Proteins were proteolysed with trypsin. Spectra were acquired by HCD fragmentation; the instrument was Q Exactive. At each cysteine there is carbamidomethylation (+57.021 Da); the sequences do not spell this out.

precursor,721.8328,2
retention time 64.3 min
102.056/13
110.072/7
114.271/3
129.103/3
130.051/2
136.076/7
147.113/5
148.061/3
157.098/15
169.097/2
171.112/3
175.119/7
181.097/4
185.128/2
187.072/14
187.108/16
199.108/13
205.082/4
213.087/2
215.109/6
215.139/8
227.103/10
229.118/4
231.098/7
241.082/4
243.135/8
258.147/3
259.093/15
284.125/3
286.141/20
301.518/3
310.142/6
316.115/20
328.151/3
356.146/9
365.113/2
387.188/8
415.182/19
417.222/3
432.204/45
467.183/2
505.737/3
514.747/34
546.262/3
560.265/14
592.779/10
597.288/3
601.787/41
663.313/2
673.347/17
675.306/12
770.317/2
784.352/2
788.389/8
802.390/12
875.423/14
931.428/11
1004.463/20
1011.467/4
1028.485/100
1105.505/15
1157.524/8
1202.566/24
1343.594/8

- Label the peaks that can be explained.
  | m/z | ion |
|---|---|
| 175.12 | y1 |
| 432.20 | y3 |
| 560.27 | y4 |
| 673.35 | y5 |
| 802.39 | y6 |
| 931.43 | y7 |
| 1028.49 | y8 |
| 514.75 | y8(2+) |
| 1157.52 | y9 |
| 1343.59 | y11 |
| 157.10 | b2 |
| 286.14 | b3 |
| 415.18 | b4 |
| 770.32 | b7 |
| 1011.47 | b9 |
| 505.74 | y8-H2O(2+) |
| 129.10 | a2 |
| 258.15 | a3 |
| 387.19 | a4 |
| 187.07 | internal GE |
| 199.11 | internal EP-CO |
| 215.14 | internal EL-CO |
| 227.10 | internal EP |
| 231.10 | internal EE-CO |
| 241.08 | internal EE-H2O |
| 243.14 | internal EL |
| 259.09 | internal EE |
| 316.12 | internal GEE |
| 356.15 | internal EEP |
| 597.29 | internal PEELQ |
| 102.06 | immonium E |

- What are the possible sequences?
  VGEEPEELQPCR
How sure: confident, 99%

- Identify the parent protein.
  C2H2-type domain-containing protein (LOC426821, A0A8V0XII5, Gallus gallus), residues 82 to 93.